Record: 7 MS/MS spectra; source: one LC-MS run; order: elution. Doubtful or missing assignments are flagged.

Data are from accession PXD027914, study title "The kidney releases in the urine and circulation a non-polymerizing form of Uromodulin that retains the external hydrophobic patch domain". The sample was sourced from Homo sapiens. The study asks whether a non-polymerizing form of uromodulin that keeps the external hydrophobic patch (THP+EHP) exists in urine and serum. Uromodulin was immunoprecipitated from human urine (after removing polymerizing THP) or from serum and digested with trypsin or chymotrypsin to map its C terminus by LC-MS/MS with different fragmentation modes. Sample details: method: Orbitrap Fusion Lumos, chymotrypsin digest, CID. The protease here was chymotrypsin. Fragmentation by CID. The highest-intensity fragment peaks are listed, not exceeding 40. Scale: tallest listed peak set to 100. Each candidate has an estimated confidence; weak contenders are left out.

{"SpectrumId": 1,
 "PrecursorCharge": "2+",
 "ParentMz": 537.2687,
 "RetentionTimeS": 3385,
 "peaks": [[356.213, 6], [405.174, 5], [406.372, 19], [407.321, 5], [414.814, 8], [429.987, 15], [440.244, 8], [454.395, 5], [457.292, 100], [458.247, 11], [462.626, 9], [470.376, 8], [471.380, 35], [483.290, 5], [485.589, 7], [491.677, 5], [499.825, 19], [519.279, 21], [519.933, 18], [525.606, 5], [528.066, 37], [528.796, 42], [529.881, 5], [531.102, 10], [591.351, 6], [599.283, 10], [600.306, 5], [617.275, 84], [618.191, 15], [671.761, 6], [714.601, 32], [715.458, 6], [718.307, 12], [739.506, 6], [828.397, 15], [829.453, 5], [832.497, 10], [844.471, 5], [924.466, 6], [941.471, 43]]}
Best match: EILNM(ox)PNLN 99%
Intensity explained: 26%
Bond coverage: 4 of 8
Protein match: Immunoglobulin G-binding protein A (spa, P38507)
Peak identities:
- 356.213: b3
- 599.283: b5-H2O
- 617.275: b5
- 718.307: y6
- 828.397: b7
- 924.466: b8-NH3
- 941.471: b8

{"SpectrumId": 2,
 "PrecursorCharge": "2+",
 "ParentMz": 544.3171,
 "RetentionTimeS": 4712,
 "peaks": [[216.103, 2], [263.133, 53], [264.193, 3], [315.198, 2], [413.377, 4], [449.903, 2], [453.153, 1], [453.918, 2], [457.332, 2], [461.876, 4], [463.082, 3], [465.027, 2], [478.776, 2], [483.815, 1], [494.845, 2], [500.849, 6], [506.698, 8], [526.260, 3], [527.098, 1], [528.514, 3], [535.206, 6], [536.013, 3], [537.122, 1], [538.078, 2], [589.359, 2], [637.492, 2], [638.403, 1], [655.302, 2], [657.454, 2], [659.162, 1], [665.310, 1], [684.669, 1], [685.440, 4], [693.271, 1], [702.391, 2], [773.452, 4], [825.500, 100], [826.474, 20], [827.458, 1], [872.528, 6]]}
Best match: not identified

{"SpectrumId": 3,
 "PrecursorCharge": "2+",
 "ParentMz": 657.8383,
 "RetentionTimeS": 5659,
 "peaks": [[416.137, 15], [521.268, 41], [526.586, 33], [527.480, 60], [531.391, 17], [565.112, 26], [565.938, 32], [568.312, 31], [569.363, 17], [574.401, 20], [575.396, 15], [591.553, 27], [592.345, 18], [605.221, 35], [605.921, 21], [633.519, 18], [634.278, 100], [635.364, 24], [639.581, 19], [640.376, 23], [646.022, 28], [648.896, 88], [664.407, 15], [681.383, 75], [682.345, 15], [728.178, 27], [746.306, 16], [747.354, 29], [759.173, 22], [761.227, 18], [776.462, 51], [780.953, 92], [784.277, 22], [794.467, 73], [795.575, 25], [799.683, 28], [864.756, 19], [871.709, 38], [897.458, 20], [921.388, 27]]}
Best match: VTGNPVIIDGGWS 75% or something unlisted 25%
Peak identities:
- 568.312: b6
- 634.278: y6
- 681.383: b7
- 747.354: y7
- 776.462: b8-H2O
- 794.467: b8

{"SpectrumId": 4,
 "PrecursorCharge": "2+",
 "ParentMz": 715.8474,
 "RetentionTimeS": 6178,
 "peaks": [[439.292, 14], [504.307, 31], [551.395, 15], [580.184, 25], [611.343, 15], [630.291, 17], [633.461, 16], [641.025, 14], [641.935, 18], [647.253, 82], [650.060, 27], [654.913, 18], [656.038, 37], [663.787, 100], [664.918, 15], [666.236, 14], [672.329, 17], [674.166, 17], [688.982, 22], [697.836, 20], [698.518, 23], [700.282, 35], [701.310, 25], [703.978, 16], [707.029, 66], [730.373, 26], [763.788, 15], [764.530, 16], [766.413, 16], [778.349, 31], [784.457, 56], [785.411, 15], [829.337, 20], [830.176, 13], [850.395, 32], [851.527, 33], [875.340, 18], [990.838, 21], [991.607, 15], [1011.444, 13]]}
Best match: LVTLEDINDNGPM 55% or something unlisted 45%
Peak identities:
- 647.253: y6
- 766.413: b7-H2O
- 784.457: b7
- 875.340: y8

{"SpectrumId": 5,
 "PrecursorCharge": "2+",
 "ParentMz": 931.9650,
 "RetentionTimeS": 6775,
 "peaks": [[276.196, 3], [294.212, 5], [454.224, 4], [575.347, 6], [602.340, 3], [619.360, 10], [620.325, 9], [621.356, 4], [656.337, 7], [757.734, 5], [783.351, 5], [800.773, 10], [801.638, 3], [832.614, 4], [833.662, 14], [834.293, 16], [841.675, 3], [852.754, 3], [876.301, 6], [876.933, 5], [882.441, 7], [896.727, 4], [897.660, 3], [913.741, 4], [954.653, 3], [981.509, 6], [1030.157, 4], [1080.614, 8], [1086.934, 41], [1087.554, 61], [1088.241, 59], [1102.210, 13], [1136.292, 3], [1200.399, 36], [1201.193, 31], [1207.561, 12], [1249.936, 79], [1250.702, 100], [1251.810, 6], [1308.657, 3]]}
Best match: LVPNMTPEVVGEQVTSY 75% or something unlisted 25%
Peak identities:
- 656.337: b6
- 783.351: y7
- 882.441: b8
- 981.509: b9
- 1080.614: b10
- 1207.561: y11
- 1308.657: y12

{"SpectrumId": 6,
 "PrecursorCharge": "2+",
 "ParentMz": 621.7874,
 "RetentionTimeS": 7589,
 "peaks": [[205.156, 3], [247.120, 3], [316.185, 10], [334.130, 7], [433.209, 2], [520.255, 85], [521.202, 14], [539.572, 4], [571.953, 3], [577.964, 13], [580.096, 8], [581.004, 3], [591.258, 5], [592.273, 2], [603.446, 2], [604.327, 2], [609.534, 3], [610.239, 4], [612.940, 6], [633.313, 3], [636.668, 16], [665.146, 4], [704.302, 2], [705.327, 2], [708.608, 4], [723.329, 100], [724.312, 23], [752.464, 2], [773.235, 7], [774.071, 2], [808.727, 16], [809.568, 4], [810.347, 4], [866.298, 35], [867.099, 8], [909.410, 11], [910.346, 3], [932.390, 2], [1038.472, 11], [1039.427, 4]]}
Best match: FYPSDISVEW 99%
Intensity explained: 52%
Bond coverage: 6 of 9
Protein match: Immunoglobulin heavy constant gamma 2 (IGHG2, P01859)
Peak identities:
- 334.130: y2
- 433.209: y3
- 520.255: y4
- 610.239: b5
- 633.313: y5
- 705.327: b6-H2O
- 723.329: b6
- 810.347: b7
- 909.410: b8
- 932.390: y8
- 1038.472: b9

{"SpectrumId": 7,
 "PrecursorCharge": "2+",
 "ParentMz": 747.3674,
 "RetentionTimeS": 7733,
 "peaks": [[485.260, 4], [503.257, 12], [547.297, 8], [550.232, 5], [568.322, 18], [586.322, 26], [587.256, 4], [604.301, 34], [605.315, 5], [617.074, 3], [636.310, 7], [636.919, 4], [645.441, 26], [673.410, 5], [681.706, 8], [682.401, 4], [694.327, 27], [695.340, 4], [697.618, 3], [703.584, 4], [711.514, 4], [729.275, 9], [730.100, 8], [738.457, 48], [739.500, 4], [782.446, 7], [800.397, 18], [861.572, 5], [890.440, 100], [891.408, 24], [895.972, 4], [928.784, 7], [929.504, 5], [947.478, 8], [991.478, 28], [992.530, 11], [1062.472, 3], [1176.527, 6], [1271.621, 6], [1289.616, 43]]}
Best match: ISSSGATPVFDNIW 99%
Intensity explained: 54%
Bond coverage: 7 of 13
Peak identities:
- 503.257: b6
- 604.301: b7
- 605.315: b7 isotope
- 694.327: y5
- 695.340: y5 isotope
- 800.397: b9
- 890.440: y7
- 929.504: b10-H2O
- 947.478: b10
- 991.478: y8
- 1062.472: b11
- 1176.527: b12
- 1271.621: b13-H2O
- 1289.616: b13